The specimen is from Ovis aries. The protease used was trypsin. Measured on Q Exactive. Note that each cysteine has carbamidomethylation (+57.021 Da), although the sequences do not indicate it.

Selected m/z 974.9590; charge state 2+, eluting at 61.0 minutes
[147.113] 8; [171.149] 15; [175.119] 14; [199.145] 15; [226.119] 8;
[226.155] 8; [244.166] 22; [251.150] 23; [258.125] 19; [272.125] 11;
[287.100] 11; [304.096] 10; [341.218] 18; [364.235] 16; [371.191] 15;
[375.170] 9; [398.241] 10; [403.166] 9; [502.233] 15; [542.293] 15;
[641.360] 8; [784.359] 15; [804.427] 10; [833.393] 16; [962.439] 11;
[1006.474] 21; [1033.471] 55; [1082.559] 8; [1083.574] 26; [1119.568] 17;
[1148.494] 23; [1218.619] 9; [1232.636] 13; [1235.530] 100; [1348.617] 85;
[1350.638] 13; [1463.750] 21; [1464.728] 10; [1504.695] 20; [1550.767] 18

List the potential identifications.
VVMDGVISDAECQELQR
How sure: 99%

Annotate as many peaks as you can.
- 175.119: y1+
- 833.393: y6+
- 962.439: y7+
- 1033.471: y8+
- 1148.494: y9+
- 1235.530: y10+
- 1348.617: y11+
- 1504.695: y13+
- 199.145: b2+
- 502.233: b5+
- 171.149: a2+
- 272.125: internal DGV
- 304.096: internal MDG
- 371.191: internal QEL
- 403.166: internal VMDG